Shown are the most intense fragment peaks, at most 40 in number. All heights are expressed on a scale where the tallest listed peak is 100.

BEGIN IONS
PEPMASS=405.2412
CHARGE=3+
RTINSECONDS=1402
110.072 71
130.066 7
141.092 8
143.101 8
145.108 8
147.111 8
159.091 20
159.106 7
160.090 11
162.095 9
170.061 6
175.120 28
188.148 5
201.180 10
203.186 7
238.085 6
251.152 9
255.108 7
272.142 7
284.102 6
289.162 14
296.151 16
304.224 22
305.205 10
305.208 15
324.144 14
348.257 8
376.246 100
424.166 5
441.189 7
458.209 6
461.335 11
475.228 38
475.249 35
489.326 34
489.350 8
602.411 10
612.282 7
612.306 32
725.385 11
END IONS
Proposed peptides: {"[+304.2054]-ALLHWNR": "99%"}
Mods: an iTRAQ 8-plex tag on the N-terminus
Theoretical neutral mass: 1212.7034 Da
Cleavages seen: 6 of 6
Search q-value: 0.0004
Protein: Protein sel-1 homolog 1 (Sel1l, Q9Z2G6)
Taxon: Mus musculus
Residues whose order the peaks leave open: none
Ion assignments:
- 110.072: imm. H
- 159.091: imm. W
- 175.120: y(1)
- 251.152: internal LH
- 289.162: y(2)
- 296.151: internal HW-28
- 324.144: internal HW
- 348.257: a(1)
- 376.246: b(1)
- 458.209: y(3)-17
- 461.335: a(2)
- 475.249: y(3)
- 489.326: b(2)
- 602.411: b(3)
- 612.306: y(4)
- 725.385: y(5)

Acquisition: Organism(s): Mus musculus. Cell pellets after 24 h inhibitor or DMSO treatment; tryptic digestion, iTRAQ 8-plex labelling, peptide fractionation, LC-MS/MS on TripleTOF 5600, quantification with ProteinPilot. Sample conditions: material: cultured fibroblast cells; time: 24 h treatment; medium: DMEM with 10% fetal bovine serum; mixed in run: normal NIH-3T3 and Ras-transformed NIH-3T3 cells treated with vehicle (DMSO), geldanamycin, PU-H71 or pochoxime A. The proteins had been digested by trypsin. The instrument was TripleTOF 5600.